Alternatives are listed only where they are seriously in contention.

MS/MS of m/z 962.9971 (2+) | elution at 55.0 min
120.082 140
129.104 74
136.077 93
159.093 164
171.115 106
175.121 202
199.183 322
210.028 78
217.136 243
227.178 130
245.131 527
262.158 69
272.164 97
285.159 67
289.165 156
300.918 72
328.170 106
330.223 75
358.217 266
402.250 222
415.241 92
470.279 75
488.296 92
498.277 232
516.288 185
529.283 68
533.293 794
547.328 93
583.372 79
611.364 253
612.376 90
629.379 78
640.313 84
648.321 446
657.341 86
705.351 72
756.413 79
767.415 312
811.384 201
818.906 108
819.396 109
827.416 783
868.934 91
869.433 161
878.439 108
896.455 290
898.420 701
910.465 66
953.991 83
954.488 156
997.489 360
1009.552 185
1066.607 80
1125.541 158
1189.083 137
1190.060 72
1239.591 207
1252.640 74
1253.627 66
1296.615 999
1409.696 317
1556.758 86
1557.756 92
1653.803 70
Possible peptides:
#1 LGTPFIGNQVSYN(deam)MLNR: 99%
Theoretical neutral mass: 1923.9513 Da; Error: +14.7 ppm; Matched intensity: 76%; Bond coverage: 15 of 16; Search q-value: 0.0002; Order taken from the database: L1-G2
Peak labels: 120.082 [immonium F] | 136.077 [immonium Y] | 171.115 [b2] | 175.121 [y1] | 217.136 [int PF-28] | 245.131 [int PF] | 272.164 [b3] | 285.159 [int IGN] | 289.165 [y2] | 358.217 [int PFI] | 402.250 [y3] | 415.241 [int PFIG] | 488.296 [a5] | 498.277 [b5-18] | 516.288 [b5] | 529.283 [int PFIGN] | 533.293 [y4] | 611.364 [b6-18] | 629.379 [b6] | 648.321 [y5] | 657.341 [int PFIGNQ] | 705.351 [y12(2+)] | 811.384 [y6] | 818.906 [y14-17(2+)] | 827.416 [y14(2+)] | 868.934 [y15-18(2+)] | 869.433 [y15-17(2+)] | 898.420 [y7] | 953.991 [precursor-18(2+)] | 954.488 [precursor-17(2+)] | 997.489 [y8] | 1009.552 [b10-18] | 1125.541 [y9] | 1239.591 [y10] | 1296.615 [y11] | 1409.696 [y12] | 1556.758 [y13] | 1557.756 [y13+i]

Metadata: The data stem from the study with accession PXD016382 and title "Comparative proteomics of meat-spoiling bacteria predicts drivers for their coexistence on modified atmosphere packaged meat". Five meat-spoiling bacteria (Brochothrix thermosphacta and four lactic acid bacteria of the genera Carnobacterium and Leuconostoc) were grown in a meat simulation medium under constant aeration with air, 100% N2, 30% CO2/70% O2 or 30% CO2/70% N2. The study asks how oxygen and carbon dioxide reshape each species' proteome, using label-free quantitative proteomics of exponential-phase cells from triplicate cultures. Conditions of this sample: material: bacterial cells; medium: meat simulation medium; time: exponential growth phase. Digestion of the proteins employed trypsin. Note that the data were acquired on Q Exactive HF-X with HCD fragmentation.